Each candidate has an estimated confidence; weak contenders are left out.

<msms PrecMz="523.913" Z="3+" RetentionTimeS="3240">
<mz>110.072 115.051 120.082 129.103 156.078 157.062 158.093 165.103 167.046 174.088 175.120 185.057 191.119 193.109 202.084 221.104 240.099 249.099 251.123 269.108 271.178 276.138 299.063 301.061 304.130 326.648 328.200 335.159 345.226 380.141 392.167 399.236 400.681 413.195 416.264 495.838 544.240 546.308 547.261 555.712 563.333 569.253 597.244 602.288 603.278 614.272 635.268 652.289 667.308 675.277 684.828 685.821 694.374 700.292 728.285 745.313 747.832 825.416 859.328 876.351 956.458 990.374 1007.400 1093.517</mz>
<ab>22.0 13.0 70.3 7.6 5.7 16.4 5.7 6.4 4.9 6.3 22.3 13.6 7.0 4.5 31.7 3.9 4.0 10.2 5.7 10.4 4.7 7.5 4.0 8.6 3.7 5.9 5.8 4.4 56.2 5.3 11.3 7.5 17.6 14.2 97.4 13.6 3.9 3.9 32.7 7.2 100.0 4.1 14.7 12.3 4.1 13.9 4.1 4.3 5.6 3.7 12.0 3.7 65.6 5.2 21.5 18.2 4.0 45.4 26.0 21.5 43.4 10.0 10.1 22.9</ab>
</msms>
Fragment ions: 110.072 = imm H, 120.082 = imm F, 158.093 = y1-NH3+, 174.088 = a2+, 175.120 = y1+, 185.057 = b2-NH3+, 202.084 = b2+, 269.108 = int HM, 271.178 = y2-NH3+, 276.138 = int FQ, 328.200 = y3-NH3+, 345.226 = y3+, 399.236 = y4-NH3+, 413.195 = int FQH, 416.264 = y4+, 544.240 = int FQHM, 546.308 = y5-NH3+, 547.261 = y9++, 563.333 = y5+, 597.244 = b5-NH3+, 614.272 = b5+, 684.828 = y11++, 694.374 = y6+, 728.285 = b6-NH3+, 745.313 = b6+, 825.416 = y7+, 859.328 = b7-NH3+, 876.351 = b7+, 956.458 = y8+, 990.374 = b8-NH3+, 1007.400 = b8+, 1093.517 = y9+
Top hit: SNFQHMMMFAGLR - very high, 99%
Modified residues: none | Theoretical neutral mass: 1568.7050 Da | Share of listed intensity explained: 79% | Protein: Sodium/hydrogen exchanger 6 (SLC9A6, Q92581) | Location: 478-490 | Organism: Homo sapiens | Observed mass: 1568.717 Da | Order not fixed by the main ion series: S1-N2, F3-Q4, G11-L12

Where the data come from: The sample was prepared from Homo sapiens. Precursors were fragmented using HCD.